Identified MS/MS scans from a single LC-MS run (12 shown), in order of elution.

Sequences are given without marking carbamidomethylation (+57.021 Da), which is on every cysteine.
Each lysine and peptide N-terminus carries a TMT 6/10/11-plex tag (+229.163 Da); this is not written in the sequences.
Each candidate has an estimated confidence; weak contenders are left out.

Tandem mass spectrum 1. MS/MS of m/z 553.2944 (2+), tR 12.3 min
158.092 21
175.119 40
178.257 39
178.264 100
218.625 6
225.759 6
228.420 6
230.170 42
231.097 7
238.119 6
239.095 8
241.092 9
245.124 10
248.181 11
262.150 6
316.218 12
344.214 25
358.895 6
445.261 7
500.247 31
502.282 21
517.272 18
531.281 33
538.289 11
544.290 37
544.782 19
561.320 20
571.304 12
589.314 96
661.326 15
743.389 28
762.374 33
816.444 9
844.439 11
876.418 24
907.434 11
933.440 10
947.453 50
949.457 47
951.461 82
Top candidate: NTGSPGTSR, confident
Theoretical neutral mass: 1104.5726 Da
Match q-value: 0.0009
Labelled peaks:
158.092	y1-NH3
175.119	y1
230.170	cleaved tag
245.124	y2-NH3
262.150	y2
316.218	a1
344.214	b1
445.261	b2
500.247	y5-NH3
502.282	b3
517.272	y5
544.290	p-H2O++
544.782	p-NH3++
561.320	a4
571.304	b4-H2O
589.314	b4
661.326	y7
743.389	b6
762.374	y8
816.444	a7
844.439	b7

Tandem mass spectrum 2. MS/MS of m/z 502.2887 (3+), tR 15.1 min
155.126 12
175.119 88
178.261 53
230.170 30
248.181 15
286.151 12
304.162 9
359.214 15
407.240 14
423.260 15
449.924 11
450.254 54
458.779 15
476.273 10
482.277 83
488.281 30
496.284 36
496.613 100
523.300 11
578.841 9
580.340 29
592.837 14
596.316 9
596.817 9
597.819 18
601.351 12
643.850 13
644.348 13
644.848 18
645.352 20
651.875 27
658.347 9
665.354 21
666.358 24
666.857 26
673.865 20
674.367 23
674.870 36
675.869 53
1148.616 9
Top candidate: EKEAERER, confident
Theoretical neutral mass: 1503.8411 Da
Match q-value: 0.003
Labelled peaks:
175.119	y1
230.170	cleaved tag
286.151	y2-H2O
304.162	y2
359.214	b1
423.260	b3++
458.779	b4++
496.284	p-H2O+++
496.613	p-NH3+++
523.300	b5++
592.837	b6-NH3++
601.351	b6++

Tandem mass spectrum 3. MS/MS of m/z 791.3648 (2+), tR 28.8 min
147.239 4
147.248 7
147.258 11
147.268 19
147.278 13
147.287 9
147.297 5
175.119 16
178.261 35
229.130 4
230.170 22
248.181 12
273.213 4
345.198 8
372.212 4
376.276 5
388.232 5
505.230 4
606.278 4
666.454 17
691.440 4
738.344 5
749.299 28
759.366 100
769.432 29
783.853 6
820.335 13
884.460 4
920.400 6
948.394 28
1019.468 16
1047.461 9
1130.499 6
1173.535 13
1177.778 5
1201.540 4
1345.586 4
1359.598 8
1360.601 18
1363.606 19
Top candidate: DCEDAQVM[+15.9949]AAAR, confident
Theoretical neutral mass: 1580.7126 Da
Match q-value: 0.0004
Labelled peaks:
175.119	y1
229.130	y2-NH3
230.170	cleaved tag
345.198	b1
388.232	y4
505.230	b2
606.278	a3
749.299	b4
759.366	p-CH4SO++
769.432	y8-CH4SO
820.335	b5
884.460	y9-CH4SO
920.400	a6
948.394	b6
1019.468	a7
1047.461	b7
1130.499	b8-CH4SO
1173.535	y11-CH4SO
1201.540	b9-CH4SO

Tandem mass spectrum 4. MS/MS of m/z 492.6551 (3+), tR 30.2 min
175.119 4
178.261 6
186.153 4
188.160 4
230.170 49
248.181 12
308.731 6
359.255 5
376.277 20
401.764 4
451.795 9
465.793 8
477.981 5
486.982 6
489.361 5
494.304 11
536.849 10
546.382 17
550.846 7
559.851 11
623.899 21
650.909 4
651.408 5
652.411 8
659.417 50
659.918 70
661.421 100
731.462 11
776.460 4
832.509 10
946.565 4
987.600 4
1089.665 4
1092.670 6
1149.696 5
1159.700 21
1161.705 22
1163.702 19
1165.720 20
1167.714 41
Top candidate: GKTGQGLK, confident
Theoretical neutral mass: 1474.9440 Da
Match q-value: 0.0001
Protein: Growth hormone-inducible transmembrane protein (Ghitm, G3HLR4)
Labelled peaks:
230.170	cleaved tag
376.277	y1
401.764	b4++
465.793	b5++
486.982	p-NH3+++
489.361	y2
494.304	b6++
546.382	y3
550.846	b7++
731.462	y5
832.509	y6
987.600	b6

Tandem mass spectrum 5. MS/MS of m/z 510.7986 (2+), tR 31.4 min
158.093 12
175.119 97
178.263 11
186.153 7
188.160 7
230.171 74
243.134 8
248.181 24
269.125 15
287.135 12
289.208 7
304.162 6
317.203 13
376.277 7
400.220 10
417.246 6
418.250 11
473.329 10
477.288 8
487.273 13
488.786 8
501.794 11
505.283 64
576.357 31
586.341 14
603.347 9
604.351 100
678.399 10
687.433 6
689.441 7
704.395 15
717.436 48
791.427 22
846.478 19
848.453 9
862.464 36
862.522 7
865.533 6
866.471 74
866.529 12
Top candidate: STSVLER, confident
Theoretical neutral mass: 1019.5814 Da
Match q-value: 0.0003
Labelled peaks:
158.093	y1-NH3
175.119	y1
230.171	cleaved tag
243.134	int LE
287.135	y2-NH3
289.208	a1
304.162	y2
317.203	b1
400.220	y3-NH3
417.246	y3
418.250	b2
477.288	a3
487.273	b3-H2O
501.794	p-H2O++
505.283	b3
576.357	a4
586.341	b4-H2O
603.347	y5
604.351	b4
689.441	a5
704.395	y6
717.436	b5
846.478	b6

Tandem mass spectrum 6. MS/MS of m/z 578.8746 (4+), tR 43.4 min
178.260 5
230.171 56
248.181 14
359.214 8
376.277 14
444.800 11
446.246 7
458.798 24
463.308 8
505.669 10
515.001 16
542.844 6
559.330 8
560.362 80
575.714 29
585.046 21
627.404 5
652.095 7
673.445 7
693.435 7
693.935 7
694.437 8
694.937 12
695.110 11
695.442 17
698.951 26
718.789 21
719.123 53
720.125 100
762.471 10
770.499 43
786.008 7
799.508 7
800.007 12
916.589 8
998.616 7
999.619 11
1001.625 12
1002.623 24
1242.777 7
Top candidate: ESLKPATKPLPSK, confident
Theoretical neutral mass: 2311.4650 Da
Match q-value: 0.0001
Labelled peaks:
230.171	cleaved tag
359.214	b1
376.277	y1
446.246	b2
458.798	b4++
463.308	y2
515.001	b8+++
542.844	b6++
559.330	b3
560.362	y3
585.046	b10+++
627.404	int KPAT
652.095	y12+++
673.445	y4
698.951	y9++
770.499	y5
916.589	b4

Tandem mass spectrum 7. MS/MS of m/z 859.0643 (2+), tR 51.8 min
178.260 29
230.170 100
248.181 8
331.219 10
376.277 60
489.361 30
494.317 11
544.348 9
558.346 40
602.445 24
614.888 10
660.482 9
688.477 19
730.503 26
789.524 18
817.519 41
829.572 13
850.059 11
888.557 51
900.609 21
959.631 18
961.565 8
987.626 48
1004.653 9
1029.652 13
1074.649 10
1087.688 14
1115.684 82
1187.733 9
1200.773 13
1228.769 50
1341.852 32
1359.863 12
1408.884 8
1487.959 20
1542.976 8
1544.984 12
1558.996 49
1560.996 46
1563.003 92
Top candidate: TKEAVQLLK, confident
Theoretical neutral mass: 1716.1118 Da
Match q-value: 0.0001
Labelled peaks:
230.170	cleaved tag
331.219	b1
376.277	y1
489.361	y2
494.317	b5++
558.346	b6++
602.445	y3
614.888	b7++
660.482	a2
688.477	b2
730.503	y4
789.524	a3
817.519	b3
829.572	y5
850.059	p-H2O++
888.557	b4
900.609	y6
959.631	a5
987.626	b5
1029.652	y7
1087.688	a6
1115.684	b6
1200.773	a7
1228.769	b7
1341.852	b8

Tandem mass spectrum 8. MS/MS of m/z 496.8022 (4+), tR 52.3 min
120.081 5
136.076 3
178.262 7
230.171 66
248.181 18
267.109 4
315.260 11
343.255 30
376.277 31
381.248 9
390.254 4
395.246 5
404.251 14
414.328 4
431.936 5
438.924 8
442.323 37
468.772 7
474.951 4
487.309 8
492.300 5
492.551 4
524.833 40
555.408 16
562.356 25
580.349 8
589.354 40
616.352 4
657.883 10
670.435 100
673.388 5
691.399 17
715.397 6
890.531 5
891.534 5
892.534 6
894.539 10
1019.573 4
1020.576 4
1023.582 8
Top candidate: IVLDHEKEWK, confident
Theoretical neutral mass: 1983.1762 Da
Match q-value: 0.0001
Labelled peaks:
230.171	cleaved tag
267.109	int HE
315.260	a1
343.255	b1
376.277	y1
395.246	b5-H2O++
404.251	b5++
414.328	a2
431.936	b7+++
438.924	y6+++
442.323	b2
468.772	b6++
474.951	b8+++
487.309	int EK
492.300	p-H2O++++
492.551	p-NH3++++
524.833	y4++
555.408	b3
562.356	y2
580.349	y5-H2O++
589.354	y5++
616.352	int EKE
657.883	y6++
670.435	b4
673.388	y3-H2O
691.399	y3
715.397	y7++

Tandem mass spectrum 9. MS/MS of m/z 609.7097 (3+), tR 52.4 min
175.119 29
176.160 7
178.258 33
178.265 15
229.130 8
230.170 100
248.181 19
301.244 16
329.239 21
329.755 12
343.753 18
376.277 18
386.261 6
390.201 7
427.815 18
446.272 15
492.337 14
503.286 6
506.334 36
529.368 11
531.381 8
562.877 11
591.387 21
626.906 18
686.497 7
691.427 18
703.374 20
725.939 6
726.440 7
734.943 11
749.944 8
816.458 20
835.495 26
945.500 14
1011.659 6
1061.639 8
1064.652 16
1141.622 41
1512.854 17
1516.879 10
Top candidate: VKPVEIGAESLAR, confident
Theoretical neutral mass: 1826.1031 Da
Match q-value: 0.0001
Labelled peaks:
175.119	y1
229.130	y2-NH3
230.170	cleaved tag
301.244	a1
329.239	b1
343.753	b2++
446.272	y4
506.334	b5++
562.877	b6++
591.387	b7++
626.906	b8++
686.497	b2
691.427	b9++
703.374	y7
725.939	b10-H2O++
726.440	b10-H2O++ 13C
734.943	b10++
749.944	y12++
816.458	y8
945.500	y9
1011.659	b5
1141.622	y11

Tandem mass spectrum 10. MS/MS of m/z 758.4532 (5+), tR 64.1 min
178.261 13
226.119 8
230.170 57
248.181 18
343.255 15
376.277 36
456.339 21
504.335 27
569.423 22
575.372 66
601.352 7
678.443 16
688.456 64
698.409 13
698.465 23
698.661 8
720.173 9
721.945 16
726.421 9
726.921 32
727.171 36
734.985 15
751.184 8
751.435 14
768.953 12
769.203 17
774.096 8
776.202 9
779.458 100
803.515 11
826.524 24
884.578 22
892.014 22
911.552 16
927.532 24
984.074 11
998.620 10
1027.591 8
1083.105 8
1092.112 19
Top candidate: LILEQMQKDPQALSEHLKNPVIAQK, confident
Theoretical neutral mass: 3787.2205 Da
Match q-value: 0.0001
Labelled peaks:
226.119	int PQ
230.170	cleaved tag
343.255	b1
376.277	y1
456.339	b2
504.335	y2
569.423	b3
575.372	y3
601.352	int QKD
678.443	y8++
688.456	y4
698.409	int QKDP
698.465	b4
721.945	b8++
734.985	y9++
774.096	b16+++
779.458	b9++
803.515	y10++
826.524	b5
884.578	y6
892.014	b11++
911.552	y12++
927.532	b12++
984.074	b13++
998.620	y7
1027.591	b14++
1083.105	b15-H2O++
1092.112	b15++

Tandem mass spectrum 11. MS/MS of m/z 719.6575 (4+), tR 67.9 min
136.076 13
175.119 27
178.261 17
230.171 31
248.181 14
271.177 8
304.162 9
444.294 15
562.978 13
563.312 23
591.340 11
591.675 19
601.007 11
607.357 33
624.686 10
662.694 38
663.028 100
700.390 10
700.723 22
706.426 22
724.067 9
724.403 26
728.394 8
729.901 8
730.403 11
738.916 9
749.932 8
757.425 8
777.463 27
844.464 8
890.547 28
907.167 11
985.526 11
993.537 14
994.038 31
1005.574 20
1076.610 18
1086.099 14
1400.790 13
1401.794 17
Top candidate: DRPFMGGQKPNLADLAVYGVLR, confident
Theoretical neutral mass: 2874.5944 Da
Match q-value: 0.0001
Labelled peaks:
136.076	Imm-Y
175.119	y1
230.171	cleaved tag
271.177	y2-NH3
444.294	y4
562.978	b11+++
563.312	b11+++ 13C
607.357	y5
662.694	b14+++
700.390	b15+++
700.723	b15+++ 13C
706.426	y6
724.067	b16+++
728.394	b4-NH3
729.901	b9-NH3++
730.403	b9-NH3++ 13C
777.463	y7
890.547	y8
993.537	b14++
994.038	b14++ 13C
1005.574	y9
1076.610	y10
1400.790	y13
1401.794	y13 13C

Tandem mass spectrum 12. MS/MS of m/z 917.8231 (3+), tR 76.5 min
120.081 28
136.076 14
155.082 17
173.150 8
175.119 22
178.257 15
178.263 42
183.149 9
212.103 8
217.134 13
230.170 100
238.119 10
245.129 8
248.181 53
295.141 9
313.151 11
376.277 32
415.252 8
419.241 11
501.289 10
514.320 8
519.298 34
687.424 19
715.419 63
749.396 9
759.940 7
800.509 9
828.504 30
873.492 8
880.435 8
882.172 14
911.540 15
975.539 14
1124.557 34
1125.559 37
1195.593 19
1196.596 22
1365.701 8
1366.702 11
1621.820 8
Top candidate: STTPVIM[+15.9949]VGPGTGIAPFMGFIQER, probable
Theoretical neutral mass: 2750.4338 Da
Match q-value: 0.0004
Labelled peaks:
120.081	Imm-F
175.119	y1
212.103	int GPG
230.170	cleaved tag
313.151	int GPGT
501.289	b3-H2O
519.298	b3
687.424	a5
715.419	b5
749.396	y6
800.509	a6
828.504	b6
880.435	y7
911.540	b7-CH4SO
975.539	b7
1124.557	y9
1125.559	y9 13C
1195.593	y10
1196.596	y10 13C
1365.701	y12
1366.702	y12 13C

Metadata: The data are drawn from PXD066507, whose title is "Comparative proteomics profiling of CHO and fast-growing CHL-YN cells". organism=Cricetulus griseus. Recorded for this sample: tmt channels: CHO-K1-IgG cells, CHL-YN-IgG cells, lung tissue (triplicates); fraction: 24. Digestion protease: trypsin. Instrument: Orbitrap Fusion Lumos; fragmentation: HCD.